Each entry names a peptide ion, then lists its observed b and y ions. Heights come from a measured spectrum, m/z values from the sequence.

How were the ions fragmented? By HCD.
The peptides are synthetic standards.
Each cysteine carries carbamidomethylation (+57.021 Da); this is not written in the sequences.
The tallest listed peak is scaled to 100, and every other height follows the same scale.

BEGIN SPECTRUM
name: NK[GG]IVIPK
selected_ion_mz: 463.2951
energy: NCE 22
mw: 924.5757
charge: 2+
244.166 = 100 = y2
357.188 = 34 = b2
357.250 = 21 = y3
406.274 = 22 = y6 2+
456.318 = 13 = y4
470.272 = 8 = b3
569.402 = 41 = y5
682.425 = 60 = b5
811.540 = 6 = y6
END SPECTRUM

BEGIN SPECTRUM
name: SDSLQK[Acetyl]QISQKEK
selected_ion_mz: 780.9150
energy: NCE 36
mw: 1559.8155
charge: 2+
147.113 = 12 = y1
203.066 = 60 = b2
276.155 = 25 = y2
290.098 = 100 = b3
403.182 = 10 = b4
404.250 = 37 = y3
515.798 = 8 = y8 2+
531.241 = 10 = b5
532.309 = 11 = y4
619.341 = 91 = y5
701.346 = 18 = b6
732.425 = 58 = y6
860.484 = 35 = y7
1030.589 = 70 = y8
1158.648 = 25 = y9
END SPECTRUM

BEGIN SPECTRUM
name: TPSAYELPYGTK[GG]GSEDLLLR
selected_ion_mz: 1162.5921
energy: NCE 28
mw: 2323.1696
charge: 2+
175.119 = 5 = y1
199.108 = 3 = b2
286.140 = 2 = b3
288.203 = 3 = y2
357.177 = 9 = b4
401.287 = 3 = y3
514.371 = 8 = y4
520.240 = 11 = b5
629.398 = 4 = y5
649.283 = 35 = b6
758.441 = 2 = y6
762.367 = 44 = b7
781.912 = 19 = y13 2+
838.454 = 11 = y14 2+
845.473 = 2 = y7
859.420 = 2 = b8
902.494 = 13 = y8
902.976 = 2 = y15 2+
984.507 = 5 = y16 2+
1020.026 = 3 = y17 2+
1022.483 = 4 = b9
1063.542 = 5 = y18 2+
1079.504 = 1 = b10
1112.068 = 4 = y19 2+
1144.632 = 7 = y9
1180.552 = 2 = b11
1245.680 = 5 = y10
1302.701 = 16 = y11
1422.690 = 2 = b12
1465.765 = 5 = y12
1562.817 = 100 = y13
1675.901 = 12 = y14
1804.944 = 5 = y15
1968.007 = 1 = y16
END SPECTRUM

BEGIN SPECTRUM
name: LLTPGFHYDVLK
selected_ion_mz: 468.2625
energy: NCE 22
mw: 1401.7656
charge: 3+
147.113 = 2 = y1
227.175 = 17 = b2
328.223 = 4 = b3
359.265 = 2 = y3
489.756 = 6 = y8 2+
538.282 = 45 = y9 2+
588.806 = 100 = y10 2+
637.356 = 2 = y5
645.348 = 9 = y11 2+
774.414 = 2 = y6
978.504 = 1 = y8
1075.557 = 1 = y9
END SPECTRUM

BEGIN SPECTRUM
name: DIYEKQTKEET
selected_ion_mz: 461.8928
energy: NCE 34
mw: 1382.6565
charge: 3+
120.066 = 69 = y1
229.118 = 43 = b2
249.108 = 6 = y2
378.151 = 4 = y3
392.182 = 2 = b3
432.227 = 53 = y7 2+
496.748 = 21 = y8 2+
506.246 = 18 = y4
568.285 = 1 = b9 2+
578.280 = 100 = y9 2+
607.293 = 24 = y5
632.806 = 2 = b10 2+
634.822 = 2 = y10 2+
735.352 = 16 = y6
863.447 = 25 = y7
992.490 = 5 = y8
END SPECTRUM